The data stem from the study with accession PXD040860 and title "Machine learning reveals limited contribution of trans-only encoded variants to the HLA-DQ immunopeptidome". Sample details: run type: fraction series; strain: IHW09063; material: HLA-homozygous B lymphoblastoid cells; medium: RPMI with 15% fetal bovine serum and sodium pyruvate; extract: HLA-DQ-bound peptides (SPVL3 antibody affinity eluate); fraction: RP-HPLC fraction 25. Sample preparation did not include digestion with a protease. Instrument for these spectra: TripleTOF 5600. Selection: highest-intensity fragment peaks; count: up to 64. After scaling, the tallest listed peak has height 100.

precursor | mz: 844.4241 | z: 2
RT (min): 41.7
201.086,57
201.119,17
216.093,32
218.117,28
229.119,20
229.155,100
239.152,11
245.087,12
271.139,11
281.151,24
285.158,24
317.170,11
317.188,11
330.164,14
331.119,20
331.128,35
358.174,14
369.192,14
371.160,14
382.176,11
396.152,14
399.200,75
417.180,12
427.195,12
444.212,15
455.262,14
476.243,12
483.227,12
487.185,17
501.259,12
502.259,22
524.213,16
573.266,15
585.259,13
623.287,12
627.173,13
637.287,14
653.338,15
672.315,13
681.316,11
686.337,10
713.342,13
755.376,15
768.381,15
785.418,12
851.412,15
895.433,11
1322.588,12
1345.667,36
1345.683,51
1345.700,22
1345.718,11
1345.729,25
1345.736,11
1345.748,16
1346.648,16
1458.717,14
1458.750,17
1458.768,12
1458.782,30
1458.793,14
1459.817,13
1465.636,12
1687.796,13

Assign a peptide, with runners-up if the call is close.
{"SQDLELSWNLNGLQA": "almost certain, 99%"}

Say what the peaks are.
y2-NH3 at 201.09, b2 at 216.09, y2 at 218.12, b3 at 331.13, b4-NH3 at 427.20, b4 at 444.21, y5 at 502.26, b5 at 573.27, b6 at 686.34, b7-H2O at 755.38

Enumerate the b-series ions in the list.
b2, b3, b4, b5 and b6.

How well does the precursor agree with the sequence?
Calculated m/z: 844.4179; error: +7.3 ppm.

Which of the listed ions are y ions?
y2 and y5.

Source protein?
Low affinity immunoglobulin epsilon Fc receptor (FCER2, P06734), residues 104 to 118.